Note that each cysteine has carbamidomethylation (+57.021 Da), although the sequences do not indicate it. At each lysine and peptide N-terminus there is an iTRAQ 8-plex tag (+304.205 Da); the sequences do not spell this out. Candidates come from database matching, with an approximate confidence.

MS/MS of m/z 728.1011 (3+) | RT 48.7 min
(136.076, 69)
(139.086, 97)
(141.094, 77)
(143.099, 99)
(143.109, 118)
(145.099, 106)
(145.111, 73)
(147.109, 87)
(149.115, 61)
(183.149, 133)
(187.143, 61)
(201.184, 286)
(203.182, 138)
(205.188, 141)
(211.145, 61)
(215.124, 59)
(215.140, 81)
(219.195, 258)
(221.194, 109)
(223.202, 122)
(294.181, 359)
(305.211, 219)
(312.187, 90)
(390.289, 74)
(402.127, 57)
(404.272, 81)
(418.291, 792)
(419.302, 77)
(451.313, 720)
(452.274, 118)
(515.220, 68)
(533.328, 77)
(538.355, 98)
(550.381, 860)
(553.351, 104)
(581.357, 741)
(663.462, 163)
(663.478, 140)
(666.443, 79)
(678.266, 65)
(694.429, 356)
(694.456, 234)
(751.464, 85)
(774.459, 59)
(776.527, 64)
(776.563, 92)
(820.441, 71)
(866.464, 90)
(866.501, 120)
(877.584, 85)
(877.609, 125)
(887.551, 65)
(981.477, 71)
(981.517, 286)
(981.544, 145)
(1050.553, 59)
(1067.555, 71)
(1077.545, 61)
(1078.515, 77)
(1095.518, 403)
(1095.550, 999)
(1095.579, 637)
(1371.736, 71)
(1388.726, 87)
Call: IYIGDDNPLTLIVK
Probability correct: 99%
Other candidates: none in contention
Mods: only the fixed ones; Elemental formula: C87[13C]14H168N22[15N]2O28; Mass error: -2.5 ppm; Protein's organism: Felis catus; Neutral mass: 2181.281 Da; Order not fixed by the main ion series: P8-L9
Peak identities:
* 1095.55 = b_7
* 550.38 = y_2
* 418.29 = b_1
* 581.36 = b_2
* 451.31 = y_1
* 981.52 = b_6
* 694.46 = b_3
* 305.21 = whole tag
* 663.48 = y_3
* 183.15 = int. PL-28
* 877.61 = y_5
* 866.50 = b_5
* 538.36 = int. PLTLI
* 776.56 = y_4
* 1388.73 = b_10-18
* 751.46 = b_4
* 215.14 = int. LT
* 666.44 = a_3
* 1078.52 = b_7-17
* 136.08 = Imm-Y
* 187.14 = int. LT-28
* 211.15 = int. PL
* 1077.55 = b_7-18
* 402.13 = int. GDDN

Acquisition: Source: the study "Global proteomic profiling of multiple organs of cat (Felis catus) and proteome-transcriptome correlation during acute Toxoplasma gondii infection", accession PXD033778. Taxonomy: Felis catus. Conditions of this sample: time: 7 days post-infection. Enzyme: trypsin. Data acquired on TripleTOF 5600.